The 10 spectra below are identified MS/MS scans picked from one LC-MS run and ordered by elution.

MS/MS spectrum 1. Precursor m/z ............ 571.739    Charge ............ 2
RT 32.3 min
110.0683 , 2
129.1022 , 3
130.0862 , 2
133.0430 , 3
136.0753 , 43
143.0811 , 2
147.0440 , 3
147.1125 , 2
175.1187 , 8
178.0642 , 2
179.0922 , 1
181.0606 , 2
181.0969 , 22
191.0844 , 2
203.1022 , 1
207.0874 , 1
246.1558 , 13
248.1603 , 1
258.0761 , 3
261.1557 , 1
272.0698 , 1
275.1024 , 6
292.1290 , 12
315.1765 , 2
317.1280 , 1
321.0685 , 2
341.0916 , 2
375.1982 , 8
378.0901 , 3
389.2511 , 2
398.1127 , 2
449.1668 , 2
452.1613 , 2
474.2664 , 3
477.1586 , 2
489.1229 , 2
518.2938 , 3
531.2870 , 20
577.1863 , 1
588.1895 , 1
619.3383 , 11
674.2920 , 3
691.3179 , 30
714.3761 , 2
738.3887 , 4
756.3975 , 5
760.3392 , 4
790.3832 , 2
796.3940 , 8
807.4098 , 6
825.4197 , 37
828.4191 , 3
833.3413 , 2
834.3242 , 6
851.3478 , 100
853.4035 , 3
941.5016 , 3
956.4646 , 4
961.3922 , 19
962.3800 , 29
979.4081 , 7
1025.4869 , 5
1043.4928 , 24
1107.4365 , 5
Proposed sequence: YQC[Carbamidomethyl]C[Carbamidomethyl]GVEAR, 0.99
Observed mass: 1141.463 Da
Assigned peaks:
  133.0430 imm. C(cam)
  136.0753 imm. Y
  175.1187 y1
  246.1558 y2
  275.1024 b2-NH3
  292.1290 b2
  317.1280 internal C[Carbamidomethyl]GV
  321.0685 internal C[Carbamidomethyl]C[Carbamidomethyl]
  375.1982 y3
  378.0901 internal C[Carbamidomethyl]C[Carbamidomethyl]G
  452.1613 b3
  474.2664 y4
  477.1586 internal C[Carbamidomethyl]C[Carbamidomethyl]GV
  531.2870 y5
  674.2920 y6-NH3
  691.3179 y6
  833.3413 y7-H2O
  834.3242 y7-NH3
  851.3478 y7
  961.3922 y8-H2O
  962.3800 y8-NH3
  979.4081 y8

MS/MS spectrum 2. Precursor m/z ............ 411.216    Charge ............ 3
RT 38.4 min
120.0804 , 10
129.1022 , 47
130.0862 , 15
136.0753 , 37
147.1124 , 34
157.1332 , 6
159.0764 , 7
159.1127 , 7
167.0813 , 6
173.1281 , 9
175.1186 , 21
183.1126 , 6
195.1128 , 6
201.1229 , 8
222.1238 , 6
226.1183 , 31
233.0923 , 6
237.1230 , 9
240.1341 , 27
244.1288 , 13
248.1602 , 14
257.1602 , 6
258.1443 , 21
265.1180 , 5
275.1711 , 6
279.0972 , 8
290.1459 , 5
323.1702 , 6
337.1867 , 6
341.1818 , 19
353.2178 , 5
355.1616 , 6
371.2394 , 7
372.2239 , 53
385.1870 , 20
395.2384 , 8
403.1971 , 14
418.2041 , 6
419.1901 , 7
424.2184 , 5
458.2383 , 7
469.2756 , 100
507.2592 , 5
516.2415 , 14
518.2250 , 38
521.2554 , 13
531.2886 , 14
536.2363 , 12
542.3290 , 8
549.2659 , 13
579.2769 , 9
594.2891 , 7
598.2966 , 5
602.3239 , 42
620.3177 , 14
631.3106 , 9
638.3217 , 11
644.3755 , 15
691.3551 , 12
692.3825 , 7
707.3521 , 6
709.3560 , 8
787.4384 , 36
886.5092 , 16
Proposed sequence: EKYDLNPPQK, 0.99
Observed mass: 1230.626 Da
Assigned peaks:
  129.1022 y1-H2O
  130.0862 y1-NH3
  136.0753 imm. Y
  147.1124 y1
  240.1341 b2-H2O
  257.1602 y2-H2O
  258.1443 b2
  275.1711 y2
  323.1702 internal PPQ
  372.2239 y3
  403.1971 b3-H2O
  469.2756 y4
  518.2250 b4-H2O
  536.2363 b4
  631.3106 b5-H2O

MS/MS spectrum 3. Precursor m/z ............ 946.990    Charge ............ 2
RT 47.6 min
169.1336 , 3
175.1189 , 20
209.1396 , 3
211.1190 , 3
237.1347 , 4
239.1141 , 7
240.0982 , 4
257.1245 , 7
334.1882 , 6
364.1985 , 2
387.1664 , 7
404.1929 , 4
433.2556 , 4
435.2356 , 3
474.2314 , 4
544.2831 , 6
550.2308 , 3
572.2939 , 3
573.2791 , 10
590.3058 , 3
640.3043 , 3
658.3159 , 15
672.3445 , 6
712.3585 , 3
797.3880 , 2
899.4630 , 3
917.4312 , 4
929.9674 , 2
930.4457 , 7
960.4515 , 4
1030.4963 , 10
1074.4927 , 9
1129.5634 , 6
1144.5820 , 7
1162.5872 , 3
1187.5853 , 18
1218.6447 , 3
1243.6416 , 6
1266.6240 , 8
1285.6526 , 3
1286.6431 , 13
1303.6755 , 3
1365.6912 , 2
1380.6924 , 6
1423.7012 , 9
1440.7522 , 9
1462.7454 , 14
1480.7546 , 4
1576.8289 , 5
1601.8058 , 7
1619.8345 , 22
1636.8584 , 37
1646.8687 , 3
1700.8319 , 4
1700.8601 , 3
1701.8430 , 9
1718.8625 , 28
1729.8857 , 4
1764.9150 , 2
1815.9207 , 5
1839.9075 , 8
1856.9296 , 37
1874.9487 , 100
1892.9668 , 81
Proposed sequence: QQPVHVLNYRPSPSDR, 0.90
Observed mass: 1891.965 Da
Assigned peaks:
  175.1189 y1
  209.1396 internal VH-CO
  237.1347 internal VH
  239.1141 b2-H2O
  240.0982 b2-NH3
  257.1245 b2
  334.1882 internal PVH
  433.2556 internal PVHV
  435.2356 b4-H2O
  474.2314 y4
  572.2939 b5-H2O
  573.2791 b5-NH3
  590.3058 b5
  640.3043 y6-H2O
  658.3159 y6
  672.3445 b6-NH3
  712.3585 y12-NH3++
  797.3880 y7-NH3
  960.4515 y8-NH3
  1074.4927 y9-NH3
  1187.5853 y10-NH3
  1218.6447 b10-NH3
  1286.6431 y11-NH3
  1303.6755 y11
  1423.7012 y12-NH3
  1619.8345 y14-NH3
  1636.8584 y14
  1700.8601 b15-H2O
  1701.8430 b15-NH3
  1718.8625 b15
  1764.9150 y15
  1892.9668 precursor

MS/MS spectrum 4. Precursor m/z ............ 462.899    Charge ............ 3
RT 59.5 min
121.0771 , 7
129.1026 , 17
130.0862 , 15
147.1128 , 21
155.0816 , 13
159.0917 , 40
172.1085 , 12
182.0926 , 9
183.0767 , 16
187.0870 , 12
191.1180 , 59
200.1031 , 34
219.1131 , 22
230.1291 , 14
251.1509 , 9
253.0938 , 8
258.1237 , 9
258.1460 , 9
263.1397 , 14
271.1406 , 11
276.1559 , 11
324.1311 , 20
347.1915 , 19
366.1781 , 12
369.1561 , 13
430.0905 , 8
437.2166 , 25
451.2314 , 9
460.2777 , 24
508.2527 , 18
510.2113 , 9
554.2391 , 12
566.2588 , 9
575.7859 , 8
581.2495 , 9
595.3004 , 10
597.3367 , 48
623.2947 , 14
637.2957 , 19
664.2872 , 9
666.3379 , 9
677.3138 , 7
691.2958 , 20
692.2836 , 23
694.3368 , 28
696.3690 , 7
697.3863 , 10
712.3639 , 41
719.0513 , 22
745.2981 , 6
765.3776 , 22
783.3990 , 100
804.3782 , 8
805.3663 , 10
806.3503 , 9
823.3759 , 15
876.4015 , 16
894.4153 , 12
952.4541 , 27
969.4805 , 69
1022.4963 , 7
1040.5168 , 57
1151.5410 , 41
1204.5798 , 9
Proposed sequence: FAQAWADHLAEK, 0.99
Observed mass: 1385.675 Da
Assigned peaks:
  129.1026 y1-H2O
  130.0862 y1-NH3
  147.1128 y1
  159.0917 imm. W
  172.1085 internal AQ-CO
  191.1180 a2
  200.1031 internal AQ
  219.1131 b2
  230.1291 internal AW-CO
  251.1509 internal HL
  253.0938 internal DH
  258.1237 internal AW
  258.1460 y2-H2O
  271.1406 internal AQA
  276.1559 y2
  324.1311 internal ADH
  347.1915 y3
  366.1781 internal DHL
  437.2166 internal ADHL
  451.2314 internal HLAE
  460.2777 y4
  510.2113 internal WADH
  575.7859 y10-H2O++
  597.3367 y5
  712.3639 y6
  783.3990 y7
  952.4541 y8-NH3
  969.4805 y8
  1040.5168 y9
  1151.5410 y10-NH3

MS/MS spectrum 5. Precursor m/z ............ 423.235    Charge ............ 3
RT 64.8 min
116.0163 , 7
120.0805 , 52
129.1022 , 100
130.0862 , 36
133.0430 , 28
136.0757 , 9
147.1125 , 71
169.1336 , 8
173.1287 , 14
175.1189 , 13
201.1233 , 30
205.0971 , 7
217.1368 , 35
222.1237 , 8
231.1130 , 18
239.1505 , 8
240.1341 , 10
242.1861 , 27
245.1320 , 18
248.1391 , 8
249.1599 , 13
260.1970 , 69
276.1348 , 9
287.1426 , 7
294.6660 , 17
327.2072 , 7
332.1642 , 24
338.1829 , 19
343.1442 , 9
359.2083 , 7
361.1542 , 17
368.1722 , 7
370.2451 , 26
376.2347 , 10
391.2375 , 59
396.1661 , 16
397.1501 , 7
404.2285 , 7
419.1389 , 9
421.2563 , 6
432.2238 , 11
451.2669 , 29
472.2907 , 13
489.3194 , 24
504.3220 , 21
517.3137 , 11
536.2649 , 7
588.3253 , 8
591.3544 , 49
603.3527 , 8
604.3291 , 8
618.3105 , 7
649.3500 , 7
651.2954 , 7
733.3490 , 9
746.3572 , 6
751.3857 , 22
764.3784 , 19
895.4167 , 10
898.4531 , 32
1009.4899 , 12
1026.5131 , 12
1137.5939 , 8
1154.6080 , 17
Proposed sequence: LKQFC[Carbamidomethyl]SLMLK, 0.99
Observed mass: 1266.683 Da
Assigned peaks:
  120.0805 imm. F
  129.1022 y1-H2O
  130.0862 y1-NH3
  133.0430 imm. C(cam)
  147.1125 y1
  173.1287 internal SL-CO
  201.1233 internal SL
  217.1368 internal LM-CO
  242.1861 b2
  245.1320 internal LM
  248.1391 internal QF-CO
  260.1970 y2
  276.1348 internal QF
  332.1642 internal SLM
  343.1442 internal C[Carbamidomethyl]SL-H2O
  361.1542 internal C[Carbamidomethyl]SL
  370.2451 b3
  391.2375 y3
  404.2285 internal KQF
  489.3194 a4
  504.3220 y4
  517.3137 b4
  591.3544 y5
  751.3857 y6
  764.3784 b6
  898.4531 y7
  1009.4899 y8-NH3
  1026.5131 y8
  1154.6080 y9

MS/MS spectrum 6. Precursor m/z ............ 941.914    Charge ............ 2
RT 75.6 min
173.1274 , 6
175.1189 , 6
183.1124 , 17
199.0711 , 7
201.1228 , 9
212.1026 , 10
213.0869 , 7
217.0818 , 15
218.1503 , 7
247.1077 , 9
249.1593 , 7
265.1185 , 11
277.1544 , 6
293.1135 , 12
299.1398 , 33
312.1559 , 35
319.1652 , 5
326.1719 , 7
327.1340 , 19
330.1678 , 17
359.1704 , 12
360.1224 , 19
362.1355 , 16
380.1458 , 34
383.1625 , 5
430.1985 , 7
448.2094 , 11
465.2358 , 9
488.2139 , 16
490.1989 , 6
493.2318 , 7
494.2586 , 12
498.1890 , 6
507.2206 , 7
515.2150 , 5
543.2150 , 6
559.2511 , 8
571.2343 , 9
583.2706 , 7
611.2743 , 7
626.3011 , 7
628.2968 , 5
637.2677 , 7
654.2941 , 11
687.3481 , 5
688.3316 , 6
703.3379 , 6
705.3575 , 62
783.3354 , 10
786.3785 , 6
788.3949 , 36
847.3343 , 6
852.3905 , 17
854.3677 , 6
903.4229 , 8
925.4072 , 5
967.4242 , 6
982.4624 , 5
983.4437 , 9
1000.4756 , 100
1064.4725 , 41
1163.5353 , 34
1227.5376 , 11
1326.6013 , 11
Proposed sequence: LSEYYYPDM[Oxidation]PNFEAK, 0.99
Observed mass: 1881.813 Da
Assigned peaks:
  173.1274 a2
  183.1124 b2-H2O
  201.1228 b2
  218.1503 y2
  312.1559 b3-H2O
  330.1678 b3
  359.1704 internal PNF
  360.1224 internal PDM[Oxidation]
  362.1355 internal SEY-H2O
  380.1458 internal SEY
  465.2358 a4
  488.2139 internal PNFE
  490.1989 internal YYY
  493.2318 b4
  494.2586 y4
  559.2511 internal PNFEA
  687.3481 y6-H2O
  688.3316 y6-NH3
  705.3575 y6
  788.3949 y7-CH4SO
  852.3905 y7
  903.4229 y8-CH4SO
  967.4242 y8
  1000.4756 y9-CH4SO
  1064.4725 y9
  1163.5353 y10-CH4SO
  1227.5376 y10
  1326.6013 y11-CH4SO

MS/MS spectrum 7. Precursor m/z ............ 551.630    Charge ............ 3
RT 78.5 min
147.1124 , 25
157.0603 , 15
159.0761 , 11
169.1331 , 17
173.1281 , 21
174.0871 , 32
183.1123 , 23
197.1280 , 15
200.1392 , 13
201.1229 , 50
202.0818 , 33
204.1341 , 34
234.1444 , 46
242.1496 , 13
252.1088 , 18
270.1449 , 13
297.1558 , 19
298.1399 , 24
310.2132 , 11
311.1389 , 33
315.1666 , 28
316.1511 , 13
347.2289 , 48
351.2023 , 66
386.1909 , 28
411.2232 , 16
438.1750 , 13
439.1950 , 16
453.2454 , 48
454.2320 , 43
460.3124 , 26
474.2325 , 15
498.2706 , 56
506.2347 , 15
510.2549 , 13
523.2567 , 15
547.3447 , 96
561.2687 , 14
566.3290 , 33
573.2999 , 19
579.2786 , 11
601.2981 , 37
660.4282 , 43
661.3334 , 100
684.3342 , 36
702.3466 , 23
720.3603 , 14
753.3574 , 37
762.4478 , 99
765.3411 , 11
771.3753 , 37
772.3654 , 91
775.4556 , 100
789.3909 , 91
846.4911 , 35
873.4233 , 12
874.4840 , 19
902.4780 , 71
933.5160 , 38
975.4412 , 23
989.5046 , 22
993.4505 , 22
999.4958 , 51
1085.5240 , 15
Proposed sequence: EVKDFTSADLSILSK, 0.99
Observed mass: 1651.868 Da
Assigned peaks:
  147.1124 y1
  201.1229 a2
  234.1444 y2
  298.1399 internal DLS-H2O
  316.1511 internal DLS
  347.2289 y3
  454.2320 b4-H2O
  460.3124 y4
  547.3447 y5
  601.2981 b5-H2O
  660.4282 y6
  702.3466 b6-H2O
  720.3603 b6
  775.4556 y7
  846.4911 y8
  933.5160 y9
  975.4412 b9-H2O
  993.4505 b9
Likely interfering peptide: NSLQYFFGK, 2+, precursor 552.28. Ions: b2 202.0818, y2 204.1341, b3 315.1666, y3 351.2023, y4 498.2706, y5 661.3334, b6 753.3574, y6 789.3909, y7 902.4780, y8 989.5046

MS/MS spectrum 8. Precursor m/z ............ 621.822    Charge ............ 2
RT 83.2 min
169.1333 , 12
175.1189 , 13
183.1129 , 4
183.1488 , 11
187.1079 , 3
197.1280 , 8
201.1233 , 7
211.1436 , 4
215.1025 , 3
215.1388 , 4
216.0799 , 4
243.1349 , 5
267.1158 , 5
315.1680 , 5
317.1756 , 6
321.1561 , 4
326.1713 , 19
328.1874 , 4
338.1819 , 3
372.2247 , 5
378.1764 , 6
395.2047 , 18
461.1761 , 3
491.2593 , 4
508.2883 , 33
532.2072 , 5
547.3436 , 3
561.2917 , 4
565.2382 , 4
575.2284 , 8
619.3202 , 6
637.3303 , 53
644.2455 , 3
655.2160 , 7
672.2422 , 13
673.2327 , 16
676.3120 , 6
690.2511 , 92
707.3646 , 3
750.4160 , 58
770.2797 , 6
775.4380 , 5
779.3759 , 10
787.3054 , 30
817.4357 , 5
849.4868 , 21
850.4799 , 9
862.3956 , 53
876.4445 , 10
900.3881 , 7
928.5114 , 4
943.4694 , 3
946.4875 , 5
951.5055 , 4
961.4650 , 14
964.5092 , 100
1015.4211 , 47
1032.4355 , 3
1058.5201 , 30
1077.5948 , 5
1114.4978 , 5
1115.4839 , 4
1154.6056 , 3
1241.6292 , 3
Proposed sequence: LAPVWDELGDK, 0.90
Observed mass: 1241.629 Da
Assigned peaks:
  561.2917 y5
  676.3120 y6
  862.3956 y7
  961.4650 y8
  1058.5201 y9
Likely interfering peptide: C[Carbamidomethyl]KGDNDPIDVLEIGYR, 3+, precursor 621.97. Ions: y1 175.1189, y2 338.1819, y3 395.2047, y4 508.2883, b5 575.2284, y5 637.3303, b6 690.2511, y6 750.4160, b7 787.3054, y7 849.4868, b8 900.3881, y8 964.5092, b9 1015.4211, y9 1077.5948

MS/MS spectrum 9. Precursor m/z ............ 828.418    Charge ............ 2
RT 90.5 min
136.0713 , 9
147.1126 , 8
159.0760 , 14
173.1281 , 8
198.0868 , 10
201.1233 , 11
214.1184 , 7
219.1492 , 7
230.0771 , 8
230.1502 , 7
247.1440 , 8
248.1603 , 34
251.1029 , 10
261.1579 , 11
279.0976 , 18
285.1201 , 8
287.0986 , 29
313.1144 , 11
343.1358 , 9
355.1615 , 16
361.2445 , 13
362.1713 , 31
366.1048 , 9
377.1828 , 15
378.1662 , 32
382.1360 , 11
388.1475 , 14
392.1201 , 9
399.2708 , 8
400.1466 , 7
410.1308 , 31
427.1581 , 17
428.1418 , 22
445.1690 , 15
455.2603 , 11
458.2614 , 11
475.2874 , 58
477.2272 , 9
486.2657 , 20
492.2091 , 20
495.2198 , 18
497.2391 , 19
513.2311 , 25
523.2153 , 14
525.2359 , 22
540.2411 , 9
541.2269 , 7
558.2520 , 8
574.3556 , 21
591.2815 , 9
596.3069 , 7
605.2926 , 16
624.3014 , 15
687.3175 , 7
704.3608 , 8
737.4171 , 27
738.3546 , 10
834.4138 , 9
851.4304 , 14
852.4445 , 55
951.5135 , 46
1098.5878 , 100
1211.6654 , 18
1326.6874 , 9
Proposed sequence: GTGNDIFVDYVNITK, 0.99
Observed mass: 1654.821 Da
Assigned peaks:
  147.1126 y1
  159.0760 b2
  198.0868 b3-H2O
  214.1184 internal VN
  219.1492 internal FV-CO
  230.0771 internal ND
  230.1502 y2-H2O
  247.1440 internal FV
  248.1603 y2
  251.1029 internal DY-CO
  261.1579 internal IF
  279.0976 internal DY
  287.0986 internal GND
  313.1144 b4-NH3
  361.2445 y3
  362.1713 internal FVD
  377.1828 internal YVN
  378.1662 internal VDY
  388.1475 internal TGND
  427.1581 b5-H2O
  428.1418 b5-NH3
  445.1690 b5
  458.2614 y4-NH3
  475.2874 y4
  492.2091 internal DYVN
  525.2359 internal FVDY
  540.2411 b6-H2O
  541.2269 b6-NH3
  558.2520 b6
  574.3556 y5
  737.4171 y6
  852.4445 y7
  951.5135 y8
  1098.5878 y9
  1211.6654 y10
  1326.6874 y11

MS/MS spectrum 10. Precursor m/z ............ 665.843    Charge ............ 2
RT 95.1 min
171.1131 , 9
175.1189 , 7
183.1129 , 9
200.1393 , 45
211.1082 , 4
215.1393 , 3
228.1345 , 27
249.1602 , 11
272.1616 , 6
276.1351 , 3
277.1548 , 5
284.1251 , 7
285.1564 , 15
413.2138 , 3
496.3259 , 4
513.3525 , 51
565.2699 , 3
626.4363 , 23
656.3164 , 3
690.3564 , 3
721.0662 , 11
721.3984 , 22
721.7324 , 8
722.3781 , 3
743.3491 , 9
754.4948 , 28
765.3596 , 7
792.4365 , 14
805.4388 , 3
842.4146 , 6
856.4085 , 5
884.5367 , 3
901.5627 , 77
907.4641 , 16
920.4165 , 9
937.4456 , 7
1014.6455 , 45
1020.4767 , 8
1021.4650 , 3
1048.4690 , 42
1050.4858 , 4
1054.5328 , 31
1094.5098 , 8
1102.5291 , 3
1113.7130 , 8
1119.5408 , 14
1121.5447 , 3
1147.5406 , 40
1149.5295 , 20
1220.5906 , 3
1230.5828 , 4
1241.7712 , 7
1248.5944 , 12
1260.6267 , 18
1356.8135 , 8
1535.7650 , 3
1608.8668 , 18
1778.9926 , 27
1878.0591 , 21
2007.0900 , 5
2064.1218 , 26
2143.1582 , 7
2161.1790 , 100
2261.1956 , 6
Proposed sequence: LYFDAGTLFQR, 0.90
Observed mass: 1329.671 Da
Assigned peaks:
  175.1189 y1
  249.1602 a2
  277.1548 b2
  721.3984 y6
  792.4365 y7
  907.4641 y8
  1054.5328 y9

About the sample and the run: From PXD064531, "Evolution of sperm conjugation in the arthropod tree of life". Sample conditions: organism: Cuerna striata; material: spermatostyles (pooled from several males); extract: SDS-PAGE gel slice, in-gel tryptic digest; fraction: gel slice 3. Peptides were produced with trypsin as the protease. MS instrument: Orbitrap Fusion Lumos.